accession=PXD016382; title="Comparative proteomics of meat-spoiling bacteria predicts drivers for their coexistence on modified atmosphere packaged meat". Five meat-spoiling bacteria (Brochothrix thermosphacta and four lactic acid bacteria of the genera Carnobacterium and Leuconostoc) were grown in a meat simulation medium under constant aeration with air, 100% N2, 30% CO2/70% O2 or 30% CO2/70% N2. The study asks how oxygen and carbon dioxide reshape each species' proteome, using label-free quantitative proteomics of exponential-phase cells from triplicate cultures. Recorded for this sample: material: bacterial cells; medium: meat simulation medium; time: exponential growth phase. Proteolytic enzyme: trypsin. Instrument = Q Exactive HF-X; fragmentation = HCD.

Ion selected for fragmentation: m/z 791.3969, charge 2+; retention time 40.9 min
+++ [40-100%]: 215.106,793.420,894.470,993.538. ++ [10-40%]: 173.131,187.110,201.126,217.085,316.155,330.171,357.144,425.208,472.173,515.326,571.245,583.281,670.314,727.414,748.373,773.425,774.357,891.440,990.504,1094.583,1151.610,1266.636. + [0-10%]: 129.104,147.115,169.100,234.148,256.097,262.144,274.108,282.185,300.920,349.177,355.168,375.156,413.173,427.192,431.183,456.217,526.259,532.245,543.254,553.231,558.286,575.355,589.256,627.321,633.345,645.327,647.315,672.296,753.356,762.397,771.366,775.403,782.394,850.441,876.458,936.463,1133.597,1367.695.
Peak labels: [(147.115, "y1 +K"), (262.144, "y2 +D"), (425.208, "y3 +Y"), (526.259, "y4 +T"), (583.281, "y5 +G"), (793.420, "y7 +PI"), (894.470, "y8 +T"), (993.538, "y9 +V"), (1094.583, "y10 +T"), (1151.610, "y11 +G"), (1266.636, "y12 +D"), (1367.695, "y13 +T"), (215.106, "b2 +VD"), (316.155, "b3 +T"), (431.183, "b4 +D"), (589.256, "b6 +GT"), (129.104, "y1-H2O"), (775.403, "y7-H2O"), (876.458, "y8-H2O"), (1133.597, "y11-H2O"), (413.173, "b4-H2O"), (571.245, "b6-H2O"), (670.314, "b7-H2O"), (771.366, "b8-H2O"), (187.110, "a2"), (782.394, "p-H2O^2+"), (173.131, "internal-TV-CO"), (201.126, "internal-TV"), (217.085, "internal-DT"), (256.097, "internal-TDG-H2O"), (274.108, "internal-TDG"), (375.156, "internal-TDGT"), (647.315, "internal-PIGTYD")]
Top candidate: VDTDGTVTPIGTYDK - very strong, 99%
Elemental formula: C68H108N16O27 | Monoisotopic mass: 1580.7570 Da | Explained intensity: 66% | Bond coverage: 12 of 14 | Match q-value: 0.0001 | Source protein: Alpha/beta hydrolase (BTBSAS_10159, A0A1D2K056) | Neutral mass: 1580.779 Da | Order taken from the database: V1-D2, P9-I10